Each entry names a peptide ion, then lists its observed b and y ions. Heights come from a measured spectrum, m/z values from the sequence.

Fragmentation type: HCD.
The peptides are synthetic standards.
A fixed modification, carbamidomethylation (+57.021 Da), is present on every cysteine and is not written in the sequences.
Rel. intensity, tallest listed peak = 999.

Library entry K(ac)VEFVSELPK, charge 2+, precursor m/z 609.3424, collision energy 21
<pre>
147.113 <30> y1
244.166 <629> y2
270.181 <589> b2
357.250 <120> y3
399.224 <200> b3
486.292 <20> y4
546.292 <110> b4
573.324 <260> y5
645.361 <170> b5
672.393 <160> y6
732.393 <20> b6
819.461 <310> y7
861.435 <70> b7
948.504 <999> y8
974.519 <310> b8
1047.572 <80> y9
</pre>

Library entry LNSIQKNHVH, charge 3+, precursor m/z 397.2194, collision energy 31
<pre>
156.077 <999> y1
228.134 <70> b2
255.145 <90> y2
315.166 <60> b3
317.675 <10> y5++
381.704 <50> y6++
392.204 <50> y3
438.246 <60> y7++
481.762 <110> y8++
506.247 <70> y4
538.783 <120> y9++
634.342 <70> y5
762.401 <70> y6
875.485 <20> y7
</pre>

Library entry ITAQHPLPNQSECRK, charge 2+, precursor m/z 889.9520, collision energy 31
<pre>
215.139 <40> b2
414.235 <70> b4
463.245 <80> y3
551.294 <320> b5
614.809 <70> y10++
683.338 <220> y11++
738.849 <50> b13++
761.430 <120> b7
782.886 <90> y13++
816.899 <60> b14++
833.410 <110> y14++
1018.473 <320> y8
1228.610 <999> y10
1365.669 <110> y11
</pre>

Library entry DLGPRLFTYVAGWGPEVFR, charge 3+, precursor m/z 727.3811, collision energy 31
<pre>
175.119 <80> y1
229.118 <40> b2
286.140 <10> b3
322.187 <90> y2
324.179 <150> y5++
352.690 <30> y6++
383.193 <20> b4
421.256 <100> y3
445.730 <60> y7++
450.751 <40> b8++
474.240 <10> y8++
532.282 <110> b9++
539.294 <10> b5
550.298 <40> y4
581.816 <50> b10++
617.335 <20> b11++
645.846 <10> b12++
647.351 <529> y5
652.378 <10> b6
704.373 <999> y6
738.885 <30> b13++
767.396 <60> b14++
799.446 <40> b7
890.452 <260> y7
900.494 <230> b8
947.473 <599> y8
976.513 <30> y17++
1018.510 <440> y9
1063.557 <529> b9
1117.579 <50> y10
1162.625 <170> b10
1233.663 <100> b11
1290.684 <260> b12
1476.763 <10> b13
1533.785 <20> b14
</pre>

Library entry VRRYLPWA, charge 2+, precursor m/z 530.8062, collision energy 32
<pre>
256.177 <75> b2
276.134 <250> y2
288.174 <100> b4++
344.716 <125> b5++
373.187 <999> y3
393.243 <225> b6++
412.278 <75> b3
481.272 <75> y7++
486.282 <475> b7++
575.341 <100> b4
688.425 <150> b5
805.436 <150> y6
</pre>